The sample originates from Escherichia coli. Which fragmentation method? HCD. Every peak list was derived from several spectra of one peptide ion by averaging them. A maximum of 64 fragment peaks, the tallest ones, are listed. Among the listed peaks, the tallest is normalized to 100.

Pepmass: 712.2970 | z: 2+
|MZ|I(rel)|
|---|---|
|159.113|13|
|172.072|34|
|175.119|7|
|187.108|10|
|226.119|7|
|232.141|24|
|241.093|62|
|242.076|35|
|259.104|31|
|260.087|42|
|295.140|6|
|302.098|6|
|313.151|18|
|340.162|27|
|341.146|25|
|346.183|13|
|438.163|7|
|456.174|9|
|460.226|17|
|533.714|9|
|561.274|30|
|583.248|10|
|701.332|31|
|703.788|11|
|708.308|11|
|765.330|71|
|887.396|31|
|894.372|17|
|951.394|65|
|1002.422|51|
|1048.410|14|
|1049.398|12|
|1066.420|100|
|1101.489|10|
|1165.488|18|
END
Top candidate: NGSVDGEGM(+15.99)TNNGR
Est. probability: 99%
Next best: none in contention
Matched intensity: 91%; Order not shown by the fragments: N1-G2
Matched peaks:
y10 1066.420
y7 765.330
y9 951.394
b3-H2O 241.093
y10-CH4SO 1002.422
b3-NH3 242.076
b2 172.072
y9-CH4SO 887.396
b3 259.104
y7-CH4SO 701.332
y5 561.274
b4-H2O 340.162
b4-NH3 341.146
y2 232.141
y11 1165.488
y8 894.372
y4 460.226
y10-H2O 1048.410
SV-CO internal 159.113
y3 346.183
y10-NH3 1049.398
y6 708.308
precursor-NH3++ 703.788
y11-CH4SO 1101.489
y11++ 583.248
SV internal 187.108
b5-NH3 456.174
y10++ 533.714
y1 175.119
DGE internal 302.098